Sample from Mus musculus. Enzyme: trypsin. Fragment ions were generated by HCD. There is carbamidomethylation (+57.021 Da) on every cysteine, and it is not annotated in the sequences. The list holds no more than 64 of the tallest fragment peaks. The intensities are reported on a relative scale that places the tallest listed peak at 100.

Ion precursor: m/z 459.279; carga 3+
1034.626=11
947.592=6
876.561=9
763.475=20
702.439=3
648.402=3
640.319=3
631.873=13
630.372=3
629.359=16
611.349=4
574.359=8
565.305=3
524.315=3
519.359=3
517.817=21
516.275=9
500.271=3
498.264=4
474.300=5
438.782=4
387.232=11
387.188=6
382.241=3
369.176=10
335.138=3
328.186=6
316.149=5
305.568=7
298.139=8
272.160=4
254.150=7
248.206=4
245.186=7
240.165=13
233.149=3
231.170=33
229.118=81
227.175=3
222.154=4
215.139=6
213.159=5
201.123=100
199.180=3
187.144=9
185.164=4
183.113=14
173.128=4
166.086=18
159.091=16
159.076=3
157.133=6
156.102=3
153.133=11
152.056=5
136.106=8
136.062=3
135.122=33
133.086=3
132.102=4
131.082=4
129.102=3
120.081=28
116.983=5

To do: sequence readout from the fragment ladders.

At charge 3+, a precursor m/z of 459.279 gives a neutral mass of 1374.815 Da.

y series from the C-terminal end, starting value H2O + H+ (19.018):
y1 153.133: +134.115 = K(+6.02)
y2 240.165: +87.032 = S
y3 387.232: +147.067 = F
y4 516.275: +129.043 = E
y5 629.359: +113.084 = L/I
y6 763.475: +134.116 = K(+6.02)
y7 876.561: +113.086 = L/I
y8 947.592: +71.031 = A
y9 1034.626: +87.034 = S
The gap from the last y ion to the whole peptide (MH+) is 341.20, which corresponds to a gap, not read here

Start at 1.007 (a proton) and follow the b series from the N-terminus:
b2 229.118: +228.111 = perhaps D + L/I, or E + V, or M + P (order unknown)
b ion 500.271: +271.153 = a gap, not read here

The complement of y 1034.626 lies 113.09 from b 229.118: L/I

From these steps alone: [228.111]LSALK[Label:13C(6)]LEFSK[Label:13C(6)]. Mass does not tell L from I, so L stands for either.

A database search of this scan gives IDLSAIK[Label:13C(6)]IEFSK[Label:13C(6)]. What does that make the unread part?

Gap 228.111 -> ID (228.111)
Total: 1374.816 Da calculated, 1374.815 Da from the precursor.

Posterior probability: 99%
Marked peaks:
120.081 → imm F
131.082 → internal-SA-28
135.122 → y1-18
136.106 → y1-17
153.133 → y1
159.076 → internal-SA
201.123 → a2
222.154 → y2-18
229.118 → b2
240.165 → y2
248.206 → internal-IK[Label:13C(6)]
254.150 → internal-LSA-18
272.160 → internal-LSA
298.139 → internal-DLS-18
316.149 → internal-DLS
382.241 → y6^2
387.188 → internal-DLSA
387.232 → y3
438.782 → y7^2
474.300 → y8^2
498.264 → y4-18
500.271 → b5
516.275 → y4
517.817 → y9^2
524.315 → internal-K[Label:13C(6)]IEF
574.359 → y10^2
611.349 → y5-18
629.359 → y5
631.873 → y11^2
763.475 → y6
876.561 → y7
947.592 → y8
1034.626 → y9